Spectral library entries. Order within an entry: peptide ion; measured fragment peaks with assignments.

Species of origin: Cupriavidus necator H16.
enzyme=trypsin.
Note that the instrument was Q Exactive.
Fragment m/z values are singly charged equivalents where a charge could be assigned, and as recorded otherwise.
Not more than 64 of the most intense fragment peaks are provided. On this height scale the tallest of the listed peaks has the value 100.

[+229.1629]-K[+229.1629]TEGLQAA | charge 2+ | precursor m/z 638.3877
-----
- 101.072 14% imm(Q)
- 112.088 4%
- 136.077 7%
- 155.083 3%
- 155.127 3%
- 158.094 4%
- 161.093 6% y2
- 173.151 10%
- 175.120 17%
- 186.154 5%
- 200.104 3%
- 230.172 50% cleaved tag
- 247.112 3%
- 271.142 9% y3-H2O
- 272.123 4% y3-NH3
- 301.209 5%
- 329.240 4%
- 330.746 5%
- 343.254 3%
- 358.231 3%
- 376.278 7%
- 400.278 3%
- 432.315 4%
- 433.312 6%
- 493.825 4%
- 559.436 7% a1
- 587.431 12% b1
- 597.358 3%
- 614.387 6%
- 629.384 4% p-H2O++
- 663.402 4%
- 669.287 6%
- 688.478 7% b2
- 711.401 8%
- 720.424 4%
- 789.528 13% a3
- 804.517 3%
- 805.514 5%
- 817.522 32% b3
- 832.511 3%
- 833.508 7%
- 846.549 8% a4
- 850.535 3%
- 868.525 5%
- 874.544 57% b4
- 959.634 81% a5
- 960.554 3%
- 961.566 9%
- 987.628 56% b5
- 1004.655 25%
- 1015.380 3%
- 1032.604 6%
- 1087.692 52% a6
- 1097.678 3% b6-H2O
- 1103.629 9%
- 1115.687 100% b6
- 1121.651 34%
- 1141.710 4%
- 1158.729 5% a7
- 1186.724 20% b7
- 1204.735 10%
- 1242.615 6%
- 1258.742 17%
- 1756.775 3%
-----
ID confidence: 99%